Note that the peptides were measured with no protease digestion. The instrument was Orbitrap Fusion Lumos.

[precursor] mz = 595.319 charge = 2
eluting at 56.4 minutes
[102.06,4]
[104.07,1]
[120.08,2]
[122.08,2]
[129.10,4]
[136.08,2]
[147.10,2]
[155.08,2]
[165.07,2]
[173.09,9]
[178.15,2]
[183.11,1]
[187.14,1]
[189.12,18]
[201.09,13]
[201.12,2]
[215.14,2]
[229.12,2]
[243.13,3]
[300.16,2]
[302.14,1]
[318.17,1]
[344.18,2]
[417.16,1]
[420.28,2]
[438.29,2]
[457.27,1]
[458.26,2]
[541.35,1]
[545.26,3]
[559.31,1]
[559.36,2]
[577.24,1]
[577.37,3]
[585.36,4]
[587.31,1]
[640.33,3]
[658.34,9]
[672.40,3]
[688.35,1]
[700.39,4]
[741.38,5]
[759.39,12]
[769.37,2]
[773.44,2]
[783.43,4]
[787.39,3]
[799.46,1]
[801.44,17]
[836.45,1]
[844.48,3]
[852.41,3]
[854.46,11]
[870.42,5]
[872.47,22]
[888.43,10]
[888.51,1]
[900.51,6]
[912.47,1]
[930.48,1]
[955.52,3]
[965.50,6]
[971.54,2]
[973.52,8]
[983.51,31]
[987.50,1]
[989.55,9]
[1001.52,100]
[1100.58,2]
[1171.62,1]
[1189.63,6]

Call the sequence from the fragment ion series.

Precursor m/z = 595.319, charge = 2+, neutral mass = 1188.623 Da.

y ions: C-terminus first, starting mass water plus a proton (19.018):
y2 189.12: +170.10 = a mass that would fit A + V, or G + L/I
y3 318.17: +129.05 = E
y? 888.51: +570.34 = an unassigned stretch
y? 989.55: +101.04 = T
Remaining mass between the last y ion and MH+: 200.08 = a mass that would fit A + E, or C + P

b fragments, read from the N-terminus, starting with one proton (1.007):
b2 201.09: +200.08 = a mass that would fit A + E
b3 302.14: +101.05 = T
b4 417.16: +115.02 = D
b5 545.26: +128.10 = K
b6 658.34: +113.08 = L/I
b7 759.39: +101.05 = T
b8 872.47: +113.08 = L/I
b9 1001.52: +129.05 = E
b10 1100.58: +99.06 = V
End of the b ladder to MH+ - H2O: 71.04 = A

Partial sequence: {200.08}TDKLTLEVA. Any L could be I.

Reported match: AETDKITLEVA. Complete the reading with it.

AE accounts for the 200.08 gap (calc. 200.080).
Its calculated mass is 1188.624 Da, and the precursor gives 1188.623.

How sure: confident
Peak identities:
102.06: imm(E)
173.09: a(2)
187.14: int(IT-28)
189.12: y(2)
201.09: b(2)
201.12: int(EV-28)
215.14: int(IT)
229.12: int(EV)
243.13: int(LE)
300.16: y(3)-18
302.14: b(3)
318.17: y(3)
344.18: int(TLE)
417.16: b(4)
457.27: int(ITLE)
458.26: int(TDKI)
545.26: b(5)
640.33: b(6)-18
658.34: b(6)
741.38: b(7)-18
759.39: b(7)
844.48: a(8)
854.46: b(8)-18
872.47: b(8)
888.51: y(8)
971.54: y(9)-18
973.52: a(9)
983.51: b(9)-18
989.55: y(9)
1001.52: b(9)
1100.58: b(10)
1189.63: parent